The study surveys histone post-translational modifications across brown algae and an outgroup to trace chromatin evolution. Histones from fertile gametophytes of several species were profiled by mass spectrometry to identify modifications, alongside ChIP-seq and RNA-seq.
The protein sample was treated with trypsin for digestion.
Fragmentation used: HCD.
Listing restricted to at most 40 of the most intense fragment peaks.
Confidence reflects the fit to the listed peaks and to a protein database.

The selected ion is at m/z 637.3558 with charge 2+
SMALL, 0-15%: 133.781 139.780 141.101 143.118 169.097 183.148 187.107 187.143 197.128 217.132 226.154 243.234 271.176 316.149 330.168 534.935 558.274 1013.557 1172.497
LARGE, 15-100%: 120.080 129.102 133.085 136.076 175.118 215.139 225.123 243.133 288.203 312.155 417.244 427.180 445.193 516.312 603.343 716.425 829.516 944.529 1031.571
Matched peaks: 175.118 = y1 +R, 288.203 = y2 +L, 417.244 = y3 +E, 516.312 = y4 +V, 603.343 = y5 +S, 716.425 = y6 +I, 829.516 = y7 +L, 944.529 = y8 +D, 1031.571 = y9 +S, 243.133 = b2 +[Formyl]-TI, 330.168 = b3 +S, 445.193 = b4 +D, 558.274 = b5 +L, 271.176 = y2-NH3, 1013.557 = y9-H2O, 225.123 = b2-H2O, 312.155 = b3-H2O, 427.180 = b4-H2O, 215.139 = a2, 169.097 = internal-SV-H2O, 187.107 = internal-SV, 316.149 = internal-ISD
Proposed peptide: [Formyl]-TISDLISVELR, 85%
Modified residues: formylation on the N-terminus | Molecular formula: C55H96N14O20 | Calculated monoisotopic mass: 1272.6925 Da | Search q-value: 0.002 | Observed mass: 1272.697 Da | Order taken from the database: T1-I2